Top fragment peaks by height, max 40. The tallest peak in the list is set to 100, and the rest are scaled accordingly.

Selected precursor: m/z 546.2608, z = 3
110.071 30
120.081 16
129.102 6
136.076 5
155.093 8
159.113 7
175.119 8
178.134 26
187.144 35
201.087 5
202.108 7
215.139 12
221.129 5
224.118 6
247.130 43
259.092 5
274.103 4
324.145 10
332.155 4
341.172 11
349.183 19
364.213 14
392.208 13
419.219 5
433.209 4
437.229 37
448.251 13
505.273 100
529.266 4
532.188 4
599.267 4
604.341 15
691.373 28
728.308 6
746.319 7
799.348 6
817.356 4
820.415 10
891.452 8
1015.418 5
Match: TLSGEEEAESVGVSSR
Confidence in the match: very strong, 99%
Chemical formula: C65H109N19O30; Cleavages seen: 9 of 15; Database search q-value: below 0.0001; Organism: Mus musculus; Order not fixed by the main ion series: T1-L2, S3-E7
Identified fragments:
- y5+, 505.273
- y9-H2O++, 437.229
- a2+, 187.144
- y7+, 691.373
- y3+, 349.183
- y6+, 604.341
- y4+, 448.251
- b2+, 215.139
- y8+, 820.415
- y1+, 175.119
- y9+, 891.452
- b7+, 746.319
- b8-H2O+, 799.348
- b7-H2O+, 728.308
- b10-H2O+, 1015.418
- int EA, 201.087
- int EE, 259.092
- b8+, 817.356
- int SGE, 274.103
- y3-NH3+, 332.155
- b6-H2O+, 599.267

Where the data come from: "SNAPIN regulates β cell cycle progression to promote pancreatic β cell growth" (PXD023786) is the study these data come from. The sample is from Mus musculus. Anti-Flag immunoprecipitation eluates from Min6 cells were reduced with DTT, alkylated with iodoacetamide, digested with trypsin on 10 kDa filters (FASP), desalted on StageTips, and analysed by shotgun LC-MS/MS on an Orbitrap Fusion Lumos. Sample conditions: strain: Min6; material: pancreatic beta cell line cells; treatment: anti-Flag pull-down; extract: Flag immunoprecipitation eluate. The digesting enzyme was trypsin. These are HCD spectra acquired on Orbitrap Fusion Lumos.